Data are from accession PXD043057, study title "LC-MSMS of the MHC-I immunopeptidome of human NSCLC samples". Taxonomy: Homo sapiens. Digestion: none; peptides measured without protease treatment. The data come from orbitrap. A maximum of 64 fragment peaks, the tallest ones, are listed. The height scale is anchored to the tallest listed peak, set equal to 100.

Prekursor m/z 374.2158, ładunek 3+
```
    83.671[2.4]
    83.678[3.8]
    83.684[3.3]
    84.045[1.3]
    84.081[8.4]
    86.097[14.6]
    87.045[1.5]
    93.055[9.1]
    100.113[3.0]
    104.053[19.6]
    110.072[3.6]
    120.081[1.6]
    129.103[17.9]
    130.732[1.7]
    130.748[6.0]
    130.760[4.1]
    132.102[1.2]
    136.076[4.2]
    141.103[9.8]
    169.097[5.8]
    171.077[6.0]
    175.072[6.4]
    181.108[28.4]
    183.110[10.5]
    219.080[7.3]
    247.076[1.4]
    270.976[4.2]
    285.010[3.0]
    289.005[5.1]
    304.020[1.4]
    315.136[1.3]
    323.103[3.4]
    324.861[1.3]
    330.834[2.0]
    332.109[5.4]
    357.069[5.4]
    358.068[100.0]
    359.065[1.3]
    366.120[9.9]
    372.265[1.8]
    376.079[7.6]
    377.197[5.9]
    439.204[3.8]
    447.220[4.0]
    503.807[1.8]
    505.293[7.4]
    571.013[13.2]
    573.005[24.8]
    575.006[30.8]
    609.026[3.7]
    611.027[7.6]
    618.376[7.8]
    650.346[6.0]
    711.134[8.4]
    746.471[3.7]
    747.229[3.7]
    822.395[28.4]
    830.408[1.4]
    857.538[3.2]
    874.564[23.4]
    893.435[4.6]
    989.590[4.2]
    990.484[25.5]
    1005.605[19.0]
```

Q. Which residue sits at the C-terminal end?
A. Methionine (M).

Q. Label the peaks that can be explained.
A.
84.081 imm(K-NH3)
86.097 imm(L/I)
104.053 imm(M)
219.080 a2
247.076 b2
377.197 y3
505.293 y4
618.376 y5
746.471 y6
857.538 y7-NH3
874.564 y7
1005.605 y8

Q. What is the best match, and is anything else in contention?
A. DMKKLKARM
Probability correct: 99%

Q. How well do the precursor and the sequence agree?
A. Calculated m/z: 374.2158; error: -0.1 ppm.

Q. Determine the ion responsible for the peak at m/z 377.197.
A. m/z: 377.197 | Ion: y3 | Description: the last 3 residues (ARM), charge 1+

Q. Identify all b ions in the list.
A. b2.